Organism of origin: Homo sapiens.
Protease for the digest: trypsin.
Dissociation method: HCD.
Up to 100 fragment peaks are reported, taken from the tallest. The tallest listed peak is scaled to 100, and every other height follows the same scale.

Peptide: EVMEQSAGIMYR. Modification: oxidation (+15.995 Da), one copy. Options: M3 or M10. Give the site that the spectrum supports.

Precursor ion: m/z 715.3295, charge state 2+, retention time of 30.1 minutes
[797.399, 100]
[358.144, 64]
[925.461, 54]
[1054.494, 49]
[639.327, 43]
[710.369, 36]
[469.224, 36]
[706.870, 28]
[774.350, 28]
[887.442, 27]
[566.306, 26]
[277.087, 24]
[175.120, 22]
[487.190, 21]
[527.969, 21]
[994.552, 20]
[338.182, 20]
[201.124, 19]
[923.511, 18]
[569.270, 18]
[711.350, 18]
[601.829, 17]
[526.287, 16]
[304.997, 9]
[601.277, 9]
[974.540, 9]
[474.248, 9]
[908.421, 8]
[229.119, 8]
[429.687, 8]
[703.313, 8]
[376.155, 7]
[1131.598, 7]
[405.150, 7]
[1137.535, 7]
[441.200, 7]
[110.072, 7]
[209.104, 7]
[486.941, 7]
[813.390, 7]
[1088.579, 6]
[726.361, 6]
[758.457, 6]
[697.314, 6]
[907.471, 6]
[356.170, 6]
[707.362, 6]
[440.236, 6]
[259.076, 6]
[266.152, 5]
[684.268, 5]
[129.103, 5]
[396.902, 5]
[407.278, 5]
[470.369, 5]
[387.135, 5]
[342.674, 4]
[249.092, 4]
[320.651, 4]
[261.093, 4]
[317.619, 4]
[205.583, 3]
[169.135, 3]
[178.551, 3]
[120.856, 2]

The modification resides on M3; written in full, EVM[+15.9949]EQSAGIMYR. On the basis of y7 at 797.399, y8 at 925.461 and y9 at 1054.494, the site that fits is M3, not M10.

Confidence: 99%
Explained peaks:
| m/z | ion |
|---|---|
| 175.120 | y1 |
| 201.124 | a2 |
| 229.119 | b2 |
| 249.092 | internal-M[+15.9949]E-CO |
| 259.076 | internal-M[+15.9949]E-H2O |
| 277.087 | internal-M[+15.9949]E |
| 338.182 | y2 |
| 358.144 | b3-H2O |
| 376.155 | b3 |
| 441.200 | b4-CH4SO |
| 469.224 | y3 |
| 487.190 | b4-H2O |
| 569.270 | y10-CH4SO++ |
| 601.277 | y10++ |
| 639.327 | y5 |
| 710.369 | y6 |
| 797.399 | y7 |
| 908.421 | y8-NH3 |
| 925.461 | y8 |
| 1054.494 | y9 |
| 1137.535 | y10-CH4SO |